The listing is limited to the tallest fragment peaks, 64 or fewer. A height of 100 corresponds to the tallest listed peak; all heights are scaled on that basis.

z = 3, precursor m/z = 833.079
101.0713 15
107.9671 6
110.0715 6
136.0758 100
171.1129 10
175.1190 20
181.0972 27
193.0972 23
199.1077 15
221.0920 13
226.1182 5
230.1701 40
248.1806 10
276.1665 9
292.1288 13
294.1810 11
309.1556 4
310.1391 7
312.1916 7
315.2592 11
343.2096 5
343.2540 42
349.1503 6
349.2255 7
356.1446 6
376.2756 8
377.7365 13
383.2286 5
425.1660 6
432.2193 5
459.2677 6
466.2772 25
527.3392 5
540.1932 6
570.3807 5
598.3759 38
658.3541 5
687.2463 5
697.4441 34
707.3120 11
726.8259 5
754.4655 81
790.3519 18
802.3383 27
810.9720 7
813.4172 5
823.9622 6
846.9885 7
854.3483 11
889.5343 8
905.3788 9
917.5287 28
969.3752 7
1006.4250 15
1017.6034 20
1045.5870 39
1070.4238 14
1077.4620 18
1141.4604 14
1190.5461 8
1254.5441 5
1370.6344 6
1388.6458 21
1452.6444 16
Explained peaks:
- 175.1190: y1 +R
- 432.2193: y3 +QE
- 707.3120: y6 +GSM
- 854.3483: y7 +M[Oxidation]
- 969.3752: y8 +D
- 1070.4238: y9 +T
- 1141.4604: y10 +A
- 1254.5441: y11 +L
- 1452.6444: y13 +PT
- 726.8259: y13++
- 343.2540: b1 +[TMT6plex]-I
- 527.3392: b3 +PS
- 598.3759: b4 +A
- 697.4441: b5 +V
- 754.4655: b6 +G
- 917.5287: b7 +Y
- 1045.5870: b8 +Q
- 790.3519: y7-CH4SO
- 905.3788: y8-CH4SO
- 1006.4250: y9-CH4SO
- 1077.4620: y10-CH4SO
- 1190.5461: y11-CH4SO
- 1388.6458: y13-CH4SO
- 315.2592: a1
- 570.3807: a4
- 889.5343: a7
- 171.1129: internal AV
- 181.0972: internal PT-H2O
- 193.0972: internal GY-CO
- 199.1077: internal PT
- 221.0920: internal GY
- 226.1182: internal QP
- 292.1288: internal YQ
- 294.1810: internal PTL-H2O
- 312.1916: internal PTL
- 349.1503: internal GYQ
- 383.2286: internal PTLA
- 101.0713: Imm-Q
- 136.0758: Imm-Y
- 230.1701: tag ion
Candidates:
1. [TMT6plex]-IPSAVGYQPTLATDM[Oxidation]GSMQER, probability 0.90
2. [TMT6plex]-IPSAVGYQPTLATDMGSM[Oxidation]QER, probability 0.05
PTMs: a TMT 6/10/11-plex tag on the N-terminus and oxidation on M15; Molecular formula: C103[13C]4H174N27[15N]O36S2; Monoisotopic mass: 2496.2192 Da; Intensity explained: 79%; From protein: ATP synthase subunit beta (ATPase, A0AAF0Z413); Position in protein: 322-342; Observed mass: 2496.215 Da

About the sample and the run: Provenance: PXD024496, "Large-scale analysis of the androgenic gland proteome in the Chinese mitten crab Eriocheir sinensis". Sample species: Eriocheir sinensis. Sample conditions: material: androgenic gland. The protease here was trypsin. Instrument = Q Exactive HF; fragmentation = HCD.